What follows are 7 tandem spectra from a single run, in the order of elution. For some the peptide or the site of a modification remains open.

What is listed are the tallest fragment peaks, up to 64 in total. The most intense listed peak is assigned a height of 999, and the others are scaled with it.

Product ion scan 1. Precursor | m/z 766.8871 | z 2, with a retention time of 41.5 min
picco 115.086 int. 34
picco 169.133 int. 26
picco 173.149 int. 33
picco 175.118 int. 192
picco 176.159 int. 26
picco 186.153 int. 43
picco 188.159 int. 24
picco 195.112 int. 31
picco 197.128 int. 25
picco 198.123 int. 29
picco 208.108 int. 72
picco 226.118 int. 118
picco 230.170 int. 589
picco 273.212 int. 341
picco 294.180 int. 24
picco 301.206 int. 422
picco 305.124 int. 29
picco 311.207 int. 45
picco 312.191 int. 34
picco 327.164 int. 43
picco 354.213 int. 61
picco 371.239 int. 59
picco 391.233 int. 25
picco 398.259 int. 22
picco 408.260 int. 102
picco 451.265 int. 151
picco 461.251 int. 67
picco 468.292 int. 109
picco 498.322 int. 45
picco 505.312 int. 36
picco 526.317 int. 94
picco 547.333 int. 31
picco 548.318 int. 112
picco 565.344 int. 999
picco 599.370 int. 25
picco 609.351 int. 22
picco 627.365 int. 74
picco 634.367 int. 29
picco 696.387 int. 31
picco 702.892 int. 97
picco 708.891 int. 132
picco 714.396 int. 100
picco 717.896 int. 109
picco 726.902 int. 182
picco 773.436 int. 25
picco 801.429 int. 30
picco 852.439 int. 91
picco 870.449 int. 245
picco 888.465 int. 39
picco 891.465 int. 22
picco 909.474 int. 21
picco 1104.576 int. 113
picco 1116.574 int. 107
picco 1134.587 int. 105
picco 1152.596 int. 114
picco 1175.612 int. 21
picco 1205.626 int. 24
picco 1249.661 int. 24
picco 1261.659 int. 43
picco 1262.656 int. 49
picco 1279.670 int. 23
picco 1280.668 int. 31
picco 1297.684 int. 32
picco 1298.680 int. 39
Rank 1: [TMT6plex]-APQTSSS[Phospho]PPPVR
Probability: 99%
Other possibilities: none in contention
What each peak is:
picco 115.086 int. 34 unassigned
picco 169.133 int. 26 internal PV-CO
picco 173.149 int. 33 unassigned
picco 175.118 int. 192 y1
picco 176.159 int. 26 unassigned
picco 186.153 int. 43 unassigned
picco 188.159 int. 24 unassigned
picco 195.112 int. 31 internal PP
picco 197.128 int. 25 internal PV
picco 198.123 int. 29 internal PQ-CO
picco 208.108 int. 72 unassigned
picco 226.118 int. 118 internal PQ
picco 230.170 int. 589 intact tag
picco 273.212 int. 341 a1
picco 294.180 int. 24 internal PPV
picco 301.206 int. 422 b1
picco 305.124 int. 29 unassigned
picco 311.207 int. 45 unassigned
picco 312.191 int. 34 unassigned
picco 327.164 int. 43 internal PQT
picco 354.213 int. 61 y3-NH3
picco 371.239 int. 59 y3
picco 391.233 int. 25 internal PPPV
picco 398.259 int. 22 b2
picco 408.260 int. 102 unassigned
picco 451.265 int. 151 y4-NH3
picco 461.251 int. 67 unassigned
picco 468.292 int. 109 y4
picco 498.322 int. 45 a3
picco 505.312 int. 36 unassigned
picco 526.317 int. 94 b3
picco 547.333 int. 31 unassigned
picco 548.318 int. 112 y5-NH3
picco 565.344 int. 999 y5
picco 599.370 int. 25 a4
picco 609.351 int. 22 b4-H2O
picco 627.365 int. 74 b4
picco 634.367 int. 29 y6-H3PO4
picco 696.387 int. 31 b5-H2O
picco 702.892 int. 97 unassigned
picco 708.891 int. 132 unassigned
picco 714.396 int. 100 b5
picco 717.896 int. 109 p-H3PO4²⁺
picco 726.902 int. 182 unassigned
picco 773.436 int. 25 a6
picco 801.429 int. 30 b6
picco 852.439 int. 91 unassigned
picco 870.449 int. 245 b7-H3PO4
picco 888.465 int. 39 unassigned
picco 891.465 int. 22 unassigned
picco 909.474 int. 21 y9-H3PO4
picco 1104.576 int. 113 unassigned
picco 1116.574 int. 107 unassigned
picco 1134.587 int. 105 y11-H3PO4
picco 1152.596 int. 114 unassigned
picco 1175.612 int. 21 unassigned
picco 1205.626 int. 24 unassigned
picco 1249.661 int. 24 unassigned
picco 1261.659 int. 43 unassigned
picco 1262.656 int. 49 unassigned
picco 1279.670 int. 23 unassigned
picco 1280.668 int. 31 unassigned
picco 1297.684 int. 32 unassigned
picco 1298.680 int. 39 unassigned

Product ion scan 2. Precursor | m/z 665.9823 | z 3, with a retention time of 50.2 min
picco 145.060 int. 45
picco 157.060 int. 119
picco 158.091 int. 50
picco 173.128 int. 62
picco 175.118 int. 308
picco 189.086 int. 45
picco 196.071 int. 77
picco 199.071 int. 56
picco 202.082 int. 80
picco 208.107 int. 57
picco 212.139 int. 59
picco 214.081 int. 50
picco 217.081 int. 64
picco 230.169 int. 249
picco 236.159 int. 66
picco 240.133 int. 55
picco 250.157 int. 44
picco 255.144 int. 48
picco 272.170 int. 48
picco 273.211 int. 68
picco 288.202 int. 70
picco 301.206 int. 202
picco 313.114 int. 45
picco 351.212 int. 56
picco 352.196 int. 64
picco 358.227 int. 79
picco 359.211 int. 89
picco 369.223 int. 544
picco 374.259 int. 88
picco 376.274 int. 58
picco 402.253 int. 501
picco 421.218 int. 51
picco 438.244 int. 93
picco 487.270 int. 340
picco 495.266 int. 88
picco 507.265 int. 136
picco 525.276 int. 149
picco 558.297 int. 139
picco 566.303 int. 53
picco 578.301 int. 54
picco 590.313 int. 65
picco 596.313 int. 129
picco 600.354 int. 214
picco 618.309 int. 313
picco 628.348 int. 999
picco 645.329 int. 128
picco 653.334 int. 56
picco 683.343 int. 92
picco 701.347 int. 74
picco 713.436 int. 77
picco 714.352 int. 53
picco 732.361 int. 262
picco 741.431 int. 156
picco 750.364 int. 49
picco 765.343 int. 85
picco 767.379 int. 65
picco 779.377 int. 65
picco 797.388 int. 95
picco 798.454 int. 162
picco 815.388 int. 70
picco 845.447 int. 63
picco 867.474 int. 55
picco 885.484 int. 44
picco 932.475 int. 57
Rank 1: [TMT6plex]-ATPELGSSENSASS[Phospho]PPR
Probability: 98%
Other possibilities: none in contention
What each peak is:
picco 145.060 int. 45 internal GS
picco 157.060 int. 119 unassigned
picco 158.091 int. 50 y1-NH3
picco 173.128 int. 62 unassigned
picco 175.118 int. 308 y1
picco 189.086 int. 45 internal SE-CO
picco 196.071 int. 77 unassigned
picco 199.071 int. 56 internal SE-H2O
picco 202.082 int. 80 internal NS
picco 208.107 int. 57 unassigned
picco 212.139 int. 59 unassigned
picco 214.081 int. 50 unassigned
picco 217.081 int. 64 internal SE
picco 230.169 int. 249 intact tag
picco 236.159 int. 66 unassigned
picco 240.133 int. 55 unassigned
picco 250.157 int. 44 unassigned
picco 255.144 int. 48 y2-NH3
picco 272.170 int. 48 y2
picco 273.211 int. 68 a1
picco 288.202 int. 70 unassigned
picco 301.206 int. 202 b1
picco 313.114 int. 45 unassigned
picco 351.212 int. 56 y3-H2O
picco 352.196 int. 64 y3-NH3
picco 358.227 int. 79 unassigned
picco 359.211 int. 89 unassigned
picco 369.223 int. 544 y3
picco 374.259 int. 88 a2
picco 376.274 int. 58 unassigned
picco 402.253 int. 501 b2
picco 421.218 int. 51 unassigned
picco 438.244 int. 93 y4-H3PO4
picco 487.270 int. 340 unassigned
picco 495.266 int. 88 unassigned
picco 507.265 int. 136 unassigned
picco 525.276 int. 149 y5-H3PO4
picco 558.297 int. 139 unassigned
picco 566.303 int. 53 unassigned
picco 578.301 int. 54 unassigned
picco 590.313 int. 65 unassigned
picco 596.313 int. 129 y6-H3PO4
picco 600.354 int. 214 a4
picco 618.309 int. 313 unassigned
picco 628.348 int. 999 b4
picco 645.329 int. 128 unassigned
picco 653.334 int. 56 unassigned
picco 683.343 int. 92 y7-H3PO4
picco 701.347 int. 74 unassigned
picco 713.436 int. 77 a5
picco 714.352 int. 53 unassigned
picco 732.361 int. 262 unassigned
picco 741.431 int. 156 b5
picco 750.364 int. 49 unassigned
picco 765.343 int. 85 unassigned
picco 767.379 int. 65 unassigned
picco 779.377 int. 65 unassigned
picco 797.388 int. 95 y8-H3PO4
picco 798.454 int. 162 b6
picco 815.388 int. 70 unassigned
picco 845.447 int. 63 unassigned
picco 867.474 int. 55 b7-H2O
picco 885.484 int. 44 b7
picco 932.475 int. 57 unassigned

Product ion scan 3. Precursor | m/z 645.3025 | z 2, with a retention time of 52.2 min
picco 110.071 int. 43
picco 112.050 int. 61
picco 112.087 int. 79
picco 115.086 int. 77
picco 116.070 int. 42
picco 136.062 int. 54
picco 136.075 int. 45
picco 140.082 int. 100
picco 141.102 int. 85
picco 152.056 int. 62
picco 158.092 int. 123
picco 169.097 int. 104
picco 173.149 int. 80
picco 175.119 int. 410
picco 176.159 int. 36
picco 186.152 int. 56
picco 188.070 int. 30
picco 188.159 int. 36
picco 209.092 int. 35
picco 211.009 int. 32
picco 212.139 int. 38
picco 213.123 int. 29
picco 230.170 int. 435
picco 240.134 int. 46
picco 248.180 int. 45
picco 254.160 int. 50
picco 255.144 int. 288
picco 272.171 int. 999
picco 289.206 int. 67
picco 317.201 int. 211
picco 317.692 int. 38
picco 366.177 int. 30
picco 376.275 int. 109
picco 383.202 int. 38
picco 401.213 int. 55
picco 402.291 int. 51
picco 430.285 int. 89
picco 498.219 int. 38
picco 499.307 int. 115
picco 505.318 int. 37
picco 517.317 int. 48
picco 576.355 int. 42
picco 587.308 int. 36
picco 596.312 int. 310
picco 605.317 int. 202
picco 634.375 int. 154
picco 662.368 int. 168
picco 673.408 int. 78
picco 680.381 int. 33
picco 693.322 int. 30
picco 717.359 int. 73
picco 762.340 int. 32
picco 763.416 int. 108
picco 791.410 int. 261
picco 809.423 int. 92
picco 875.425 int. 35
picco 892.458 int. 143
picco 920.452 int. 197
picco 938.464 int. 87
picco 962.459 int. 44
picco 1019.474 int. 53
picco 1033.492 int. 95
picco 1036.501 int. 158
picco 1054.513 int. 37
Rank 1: [TMT6plex]-SLS[Phospho]YEEPR
Probability: 99%
Other possibilities: none in contention
What each peak is:
picco 110.071 int. 43 unassigned
picco 112.050 int. 61 unassigned
picco 112.087 int. 79 imm R-NH3
picco 115.086 int. 77 unassigned
picco 116.070 int. 42 unassigned
picco 136.062 int. 54 unassigned
picco 136.075 int. 45 imm Y
picco 140.082 int. 100 unassigned
picco 141.102 int. 85 unassigned
picco 152.056 int. 62 unassigned
picco 158.092 int. 123 y1-NH3
picco 169.097 int. 104 unassigned
picco 173.149 int. 80 unassigned
picco 175.119 int. 410 y1
picco 176.159 int. 36 unassigned
picco 186.152 int. 56 unassigned
picco 188.070 int. 30 unassigned
picco 188.159 int. 36 unassigned
picco 209.092 int. 35 unassigned
picco 211.009 int. 32 unassigned
picco 212.139 int. 38 unassigned
picco 213.123 int. 29 unassigned
picco 230.170 int. 435 intact tag
picco 240.134 int. 46 unassigned
picco 248.180 int. 45 unassigned
picco 254.160 int. 50 y2-H2O
picco 255.144 int. 288 y2-NH3
picco 272.171 int. 999 y2
picco 289.206 int. 67 a1
picco 317.201 int. 211 b1
picco 317.692 int. 38 unassigned
picco 366.177 int. 30 unassigned
picco 376.275 int. 109 unassigned
picco 383.202 int. 38 y3-H2O
picco 401.213 int. 55 y3
picco 402.291 int. 51 a2
picco 430.285 int. 89 b2
picco 498.219 int. 38 unassigned
picco 499.307 int. 115 b3-H3PO4
picco 505.318 int. 37 unassigned
picco 517.317 int. 48 unassigned
picco 576.355 int. 42 unassigned
picco 587.308 int. 36 unassigned
picco 596.312 int. 310 p-H3PO4²⁺
picco 605.317 int. 202 unassigned
picco 634.375 int. 154 unassigned
picco 662.368 int. 168 b4-H3PO4
picco 673.408 int. 78 unassigned
picco 680.381 int. 33 unassigned
picco 693.322 int. 30 y5
picco 717.359 int. 73 unassigned
picco 762.340 int. 32 y6-H3PO4
picco 763.416 int. 108 unassigned
picco 791.410 int. 261 b5-H3PO4
picco 809.423 int. 92 unassigned
picco 875.425 int. 35 y7-H3PO4
picco 892.458 int. 143 unassigned
picco 920.452 int. 197 b6-H3PO4
picco 938.464 int. 87 unassigned
picco 962.459 int. 44 unassigned
picco 1019.474 int. 53 unassigned
picco 1033.492 int. 95 unassigned
picco 1036.501 int. 158 unassigned
picco 1054.513 int. 37 unassigned

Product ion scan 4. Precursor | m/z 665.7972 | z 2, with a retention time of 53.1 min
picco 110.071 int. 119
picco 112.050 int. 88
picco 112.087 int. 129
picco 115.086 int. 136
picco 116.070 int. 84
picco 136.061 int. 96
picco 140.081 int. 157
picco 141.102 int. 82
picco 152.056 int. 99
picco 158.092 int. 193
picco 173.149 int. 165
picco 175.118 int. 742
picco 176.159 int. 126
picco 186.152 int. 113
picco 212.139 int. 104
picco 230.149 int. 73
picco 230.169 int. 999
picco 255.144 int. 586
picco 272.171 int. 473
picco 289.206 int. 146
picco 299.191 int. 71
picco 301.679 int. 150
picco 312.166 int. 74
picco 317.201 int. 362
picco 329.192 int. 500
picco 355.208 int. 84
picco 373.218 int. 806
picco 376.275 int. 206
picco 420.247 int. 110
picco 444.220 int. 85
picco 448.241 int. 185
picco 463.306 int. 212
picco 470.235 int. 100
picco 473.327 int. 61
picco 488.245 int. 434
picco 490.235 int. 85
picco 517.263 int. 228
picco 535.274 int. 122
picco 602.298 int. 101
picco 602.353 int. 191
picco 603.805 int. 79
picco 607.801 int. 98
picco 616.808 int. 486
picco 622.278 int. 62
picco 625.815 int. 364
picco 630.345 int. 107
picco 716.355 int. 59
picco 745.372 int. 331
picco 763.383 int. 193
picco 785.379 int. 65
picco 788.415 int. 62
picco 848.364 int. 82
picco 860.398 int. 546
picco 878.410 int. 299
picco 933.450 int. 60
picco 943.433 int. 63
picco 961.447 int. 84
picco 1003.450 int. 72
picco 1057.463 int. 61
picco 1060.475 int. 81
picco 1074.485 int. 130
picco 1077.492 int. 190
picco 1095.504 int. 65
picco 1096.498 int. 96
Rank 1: [TMT6plex]-SMS[Phospho]IDDTPR
Probability: 95%
Other possibilities: none in contention
What each peak is:
picco 110.071 int. 119 unassigned
picco 112.050 int. 88 unassigned
picco 112.087 int. 129 imm R-NH3
picco 115.086 int. 136 unassigned
picco 116.070 int. 84 unassigned
picco 136.061 int. 96 unassigned
picco 140.081 int. 157 unassigned
picco 141.102 int. 82 unassigned
picco 152.056 int. 99 unassigned
picco 158.092 int. 193 y1-NH3
picco 173.149 int. 165 unassigned
picco 175.118 int. 742 y1
picco 176.159 int. 126 unassigned
picco 186.152 int. 113 unassigned
picco 212.139 int. 104 unassigned
picco 230.149 int. 73 unassigned
picco 230.169 int. 999 intact tag
picco 255.144 int. 586 y2-NH3
picco 272.171 int. 473 y2
picco 289.206 int. 146 a1
picco 299.191 int. 71 unassigned
picco 301.679 int. 150 unassigned
picco 312.166 int. 74 unassigned
picco 317.201 int. 362 b1
picco 329.192 int. 500 unassigned
picco 355.208 int. 84 y3-H2O
picco 373.218 int. 806 y3
picco 376.275 int. 206 unassigned
picco 420.247 int. 110 a2
picco 444.220 int. 85 unassigned
picco 448.241 int. 185 b2
picco 463.306 int. 212 unassigned
picco 470.235 int. 100 y4-H2O
picco 473.327 int. 61 unassigned
picco 488.245 int. 434 y4
picco 490.235 int. 85 unassigned
picco 517.263 int. 228 b3-H3PO4
picco 535.274 int. 122 unassigned
picco 602.298 int. 101 unassigned
picco 602.353 int. 191 unassigned
picco 603.805 int. 79 unassigned
picco 607.801 int. 98 unassigned
picco 616.808 int. 486 p-H3PO4²⁺
picco 622.278 int. 62 unassigned
picco 625.815 int. 364 unassigned
picco 630.345 int. 107 b4-H3PO4
picco 716.355 int. 59 y6
picco 745.372 int. 331 b5-H3PO4
picco 763.383 int. 193 unassigned
picco 785.379 int. 65 y7-H3PO4
picco 788.415 int. 62 unassigned
picco 848.364 int. 82 unassigned
picco 860.398 int. 546 b6-H3PO4
picco 878.410 int. 299 unassigned
picco 933.450 int. 60 unassigned
picco 943.433 int. 63 unassigned
picco 961.447 int. 84 b7-H3PO4
picco 1003.450 int. 72 unassigned
picco 1057.463 int. 61 unassigned
picco 1060.475 int. 81 unassigned
picco 1074.485 int. 130 unassigned
picco 1077.492 int. 190 unassigned
picco 1095.504 int. 65 unassigned
picco 1096.498 int. 96 unassigned

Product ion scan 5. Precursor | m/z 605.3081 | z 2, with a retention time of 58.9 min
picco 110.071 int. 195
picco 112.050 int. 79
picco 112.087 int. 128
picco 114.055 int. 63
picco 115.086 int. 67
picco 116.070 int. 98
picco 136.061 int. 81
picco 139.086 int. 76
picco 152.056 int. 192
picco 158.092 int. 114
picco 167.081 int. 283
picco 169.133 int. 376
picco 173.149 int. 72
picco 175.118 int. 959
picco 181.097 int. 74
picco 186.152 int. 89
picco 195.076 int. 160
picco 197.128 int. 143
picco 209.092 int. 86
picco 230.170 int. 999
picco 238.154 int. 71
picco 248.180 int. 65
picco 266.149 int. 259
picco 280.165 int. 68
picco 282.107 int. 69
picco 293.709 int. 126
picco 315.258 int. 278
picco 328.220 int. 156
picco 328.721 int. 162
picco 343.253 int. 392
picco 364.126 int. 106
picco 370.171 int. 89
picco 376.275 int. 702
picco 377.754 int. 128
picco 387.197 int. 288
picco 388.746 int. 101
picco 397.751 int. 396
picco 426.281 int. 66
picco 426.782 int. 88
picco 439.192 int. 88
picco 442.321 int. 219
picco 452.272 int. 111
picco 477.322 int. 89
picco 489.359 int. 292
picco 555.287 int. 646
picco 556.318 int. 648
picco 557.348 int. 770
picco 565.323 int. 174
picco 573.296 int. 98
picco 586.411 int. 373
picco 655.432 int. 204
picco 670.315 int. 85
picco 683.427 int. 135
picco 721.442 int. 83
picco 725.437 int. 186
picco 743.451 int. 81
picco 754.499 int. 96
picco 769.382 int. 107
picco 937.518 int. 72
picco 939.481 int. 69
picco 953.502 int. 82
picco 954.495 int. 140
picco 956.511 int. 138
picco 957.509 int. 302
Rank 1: [TMT6plex]-LVDVS[Phospho]PDR
Probability: 99%
Other possibilities: none in contention
What each peak is:
picco 110.071 int. 195 unassigned
picco 112.050 int. 79 unassigned
picco 112.087 int. 128 imm R-NH3
picco 114.055 int. 63 unassigned
picco 115.086 int. 67 unassigned
picco 116.070 int. 98 unassigned
picco 136.061 int. 81 unassigned
picco 139.086 int. 76 unassigned
picco 152.056 int. 192 unassigned
picco 158.092 int. 114 y1-NH3
picco 167.081 int. 283 unassigned
picco 169.133 int. 376 unassigned
picco 173.149 int. 72 unassigned
picco 175.118 int. 959 y1
picco 181.097 int. 74 unassigned
picco 186.152 int. 89 unassigned
picco 195.076 int. 160 unassigned
picco 197.128 int. 143 unassigned
picco 209.092 int. 86 unassigned
picco 230.170 int. 999 intact tag
picco 238.154 int. 71 unassigned
picco 248.180 int. 65 unassigned
picco 266.149 int. 259 unassigned
picco 280.165 int. 68 unassigned
picco 282.107 int. 69 unassigned
picco 293.709 int. 126 unassigned
picco 315.258 int. 278 a1
picco 328.220 int. 156 unassigned
picco 328.721 int. 162 unassigned
picco 343.253 int. 392 b1
picco 364.126 int. 106 internal VS[Phospho]P
picco 370.171 int. 89 y3-NH3
picco 376.275 int. 702 unassigned
picco 377.754 int. 128 unassigned
picco 387.197 int. 288 y3
picco 388.746 int. 101 unassigned
picco 397.751 int. 396 unassigned
picco 426.281 int. 66 unassigned
picco 426.782 int. 88 unassigned
picco 439.192 int. 88 unassigned
picco 442.321 int. 219 b2
picco 452.272 int. 111 unassigned
picco 477.322 int. 89 unassigned
picco 489.359 int. 292 unassigned
picco 555.287 int. 646 y5-H3PO4
picco 556.318 int. 648 p-H3PO4²⁺
picco 557.348 int. 770 b3
picco 565.323 int. 174 unassigned
picco 573.296 int. 98 unassigned
picco 586.411 int. 373 unassigned
picco 655.432 int. 204 unassigned
picco 670.315 int. 85 y6-H3PO4
picco 683.427 int. 135 unassigned
picco 721.442 int. 83 unassigned
picco 725.437 int. 186 b5-H3PO4
picco 743.451 int. 81 unassigned
picco 754.499 int. 96 unassigned
picco 769.382 int. 107 y7-H3PO4
picco 937.518 int. 72 b7-H3PO4
picco 939.481 int. 69 unassigned
picco 953.502 int. 82 unassigned
picco 954.495 int. 140 unassigned
picco 956.511 int. 138 unassigned
picco 957.509 int. 302 unassigned

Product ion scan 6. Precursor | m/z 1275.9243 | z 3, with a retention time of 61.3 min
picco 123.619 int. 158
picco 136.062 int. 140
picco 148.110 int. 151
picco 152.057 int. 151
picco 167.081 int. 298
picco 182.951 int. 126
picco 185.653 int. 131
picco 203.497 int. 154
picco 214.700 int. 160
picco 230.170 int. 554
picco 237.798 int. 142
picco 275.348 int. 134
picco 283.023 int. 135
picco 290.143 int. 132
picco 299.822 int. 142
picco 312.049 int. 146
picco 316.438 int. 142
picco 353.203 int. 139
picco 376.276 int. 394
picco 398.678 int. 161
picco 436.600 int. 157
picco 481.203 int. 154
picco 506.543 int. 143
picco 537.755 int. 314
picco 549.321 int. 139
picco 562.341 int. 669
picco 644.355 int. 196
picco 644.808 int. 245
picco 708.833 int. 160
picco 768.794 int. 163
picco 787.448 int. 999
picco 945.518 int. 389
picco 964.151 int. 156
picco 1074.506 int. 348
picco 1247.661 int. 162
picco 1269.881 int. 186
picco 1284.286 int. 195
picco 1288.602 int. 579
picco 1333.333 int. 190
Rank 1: [TMT6plex]-REESPMDVDQPS[Phospho]PSAQDTQSIASDGTPQGEK[TMT6plex]
Probability: 35%
Other possibilities: [TMT6plex]-REESPMDVDQPSPSAQDTQSIAS[Phospho]DGTPQGEK[TMT6plex] 20%; [TMT6plex]-REESPMDVDQPSPSAQDTQS[Phospho]IASDGTPQGEK[TMT6plex] 15%; [TMT6plex]-REESPMDVDQPSPSAQDT[Phospho]QSIASDGTPQGEK[TMT6plex] 10%; anything else 20%
Positional isomers that this scan does not fully resolve.
What each peak is under the best match:
picco 123.619 int. 158 unassigned
picco 136.062 int. 140 unassigned
picco 148.110 int. 151 unassigned
picco 152.057 int. 151 unassigned
picco 167.081 int. 298 unassigned
picco 182.951 int. 126 unassigned
picco 185.653 int. 131 unassigned
picco 203.497 int. 154 unassigned
picco 214.700 int. 160 unassigned
picco 230.170 int. 554 intact tag
picco 237.798 int. 142 unassigned
picco 275.348 int. 134 unassigned
picco 283.023 int. 135 unassigned
picco 290.143 int. 132 unassigned
picco 299.822 int. 142 unassigned
picco 312.049 int. 146 unassigned
picco 316.438 int. 142 unassigned
picco 353.203 int. 139 unassigned
picco 376.276 int. 394 y1
picco 398.678 int. 161 unassigned
picco 436.600 int. 157 unassigned
picco 481.203 int. 154 unassigned
picco 506.543 int. 143 unassigned
picco 537.755 int. 314 b7²⁺
picco 549.321 int. 139 unassigned
picco 562.341 int. 669 y3
picco 644.355 int. 196 b3
picco 644.808 int. 245 b9²⁺
picco 708.833 int. 160 b10²⁺
picco 768.794 int. 163 unassigned
picco 787.448 int. 999 y5
picco 945.518 int. 389 y7
picco 964.151 int. 156 unassigned
picco 1074.506 int. 348 b7
picco 1247.661 int. 162 unassigned
picco 1269.881 int. 186 unassigned
picco 1284.286 int. 195 unassigned
picco 1288.602 int. 579 b9
picco 1333.333 int. 190 unassigned

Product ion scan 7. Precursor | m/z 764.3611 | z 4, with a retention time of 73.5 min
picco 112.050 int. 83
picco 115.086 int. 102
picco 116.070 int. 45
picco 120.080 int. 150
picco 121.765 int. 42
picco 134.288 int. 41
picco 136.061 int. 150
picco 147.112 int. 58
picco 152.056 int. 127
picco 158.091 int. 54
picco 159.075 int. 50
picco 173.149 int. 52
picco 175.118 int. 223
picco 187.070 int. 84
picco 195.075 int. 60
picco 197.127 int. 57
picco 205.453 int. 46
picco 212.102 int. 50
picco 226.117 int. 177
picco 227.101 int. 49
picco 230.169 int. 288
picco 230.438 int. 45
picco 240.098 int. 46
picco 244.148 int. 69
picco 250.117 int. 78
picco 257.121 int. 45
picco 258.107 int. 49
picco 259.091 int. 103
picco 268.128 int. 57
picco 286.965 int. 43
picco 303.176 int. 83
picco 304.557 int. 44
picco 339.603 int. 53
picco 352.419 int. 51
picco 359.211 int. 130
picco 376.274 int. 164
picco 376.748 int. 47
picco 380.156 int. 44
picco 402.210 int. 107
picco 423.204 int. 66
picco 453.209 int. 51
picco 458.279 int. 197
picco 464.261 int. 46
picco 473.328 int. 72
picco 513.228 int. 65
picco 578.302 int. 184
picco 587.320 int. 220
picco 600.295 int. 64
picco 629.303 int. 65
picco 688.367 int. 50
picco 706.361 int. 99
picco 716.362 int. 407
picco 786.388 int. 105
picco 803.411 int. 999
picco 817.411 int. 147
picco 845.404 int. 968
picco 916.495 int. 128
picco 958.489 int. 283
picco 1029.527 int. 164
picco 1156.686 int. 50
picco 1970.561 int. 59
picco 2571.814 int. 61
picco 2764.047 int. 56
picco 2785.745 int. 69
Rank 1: [TMT6plex]-EVEEELATSGGQS[Phospho]PTGEQIPQFQQR
Probability: 45%
Other possibilities: [TMT6plex]-EVEEELATS[Phospho]GGQSPTGEQIPQFQQR 25%; [TMT6plex]-EVEEELAT[Phospho]SGGQSPTGEQIPQFQQR 15%; [TMT6plex]-EVEEELATSGGQSPT[Phospho]GEQIPQFQQR 5%
Positional isomers that this scan does not fully resolve.
What each peak is under the best match:
picco 112.050 int. 83 unassigned
picco 115.086 int. 102 unassigned
picco 116.070 int. 45 unassigned
picco 120.080 int. 150 imm F
picco 121.765 int. 42 unassigned
picco 134.288 int. 41 unassigned
picco 136.061 int. 150 unassigned
picco 147.112 int. 58 unassigned
picco 152.056 int. 127 unassigned
picco 158.091 int. 54 y1-NH3
picco 159.075 int. 50 internal TG
picco 173.149 int. 52 unassigned
picco 175.118 int. 223 y1
picco 187.070 int. 84 internal GE
picco 195.075 int. 60 unassigned
picco 197.127 int. 57 unassigned
picco 205.453 int. 46 unassigned
picco 212.102 int. 50 unassigned
picco 226.117 int. 177 internal PQ
picco 227.101 int. 49 unassigned
picco 230.169 int. 288 intact tag
picco 230.438 int. 45 unassigned
picco 240.098 int. 46 internal EQ-H2O
picco 244.148 int. 69 unassigned
picco 250.117 int. 78 unassigned
picco 257.121 int. 45 internal QQ
picco 258.107 int. 49 internal EQ
picco 259.091 int. 103 internal EE
picco 268.128 int. 57 unassigned
picco 286.965 int. 43 unassigned
picco 303.176 int. 83 y2
picco 304.557 int. 44 unassigned
picco 339.603 int. 53 unassigned
picco 352.419 int. 51 unassigned
picco 359.211 int. 130 b1
picco 376.274 int. 164 unassigned
picco 376.748 int. 47 unassigned
picco 380.156 int. 44 unassigned
picco 402.210 int. 107 y6²⁺
picco 423.204 int. 66 unassigned
picco 453.209 int. 51 unassigned
picco 458.279 int. 197 b2
picco 464.261 int. 46 unassigned
picco 473.328 int. 72 unassigned
picco 513.228 int. 65 internal PTGEQ
picco 578.302 int. 184 y4
picco 587.320 int. 220 b3
picco 600.295 int. 64 unassigned
picco 629.303 int. 65 internal PQFQQ
picco 688.367 int. 50 a4
picco 706.361 int. 99 y5
picco 716.362 int. 407 b4
picco 786.388 int. 105 y6-NH3
picco 803.411 int. 999 y6
picco 817.411 int. 147 a5
picco 845.404 int. 968 b5
picco 916.495 int. 128 y7
picco 958.489 int. 283 b6
picco 1029.527 int. 164 b7
picco 1156.686 int. 50 unassigned
picco 1970.561 int. 59 unassigned
picco 2571.814 int. 61 unassigned
picco 2764.047 int. 56 unassigned
picco 2785.745 int. 69 unassigned

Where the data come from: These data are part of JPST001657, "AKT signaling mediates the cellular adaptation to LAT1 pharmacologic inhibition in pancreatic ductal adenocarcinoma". The sample material stems from Homo sapiens. Proteins were proteolysed with trypsin. Source instrument: Q Exactive.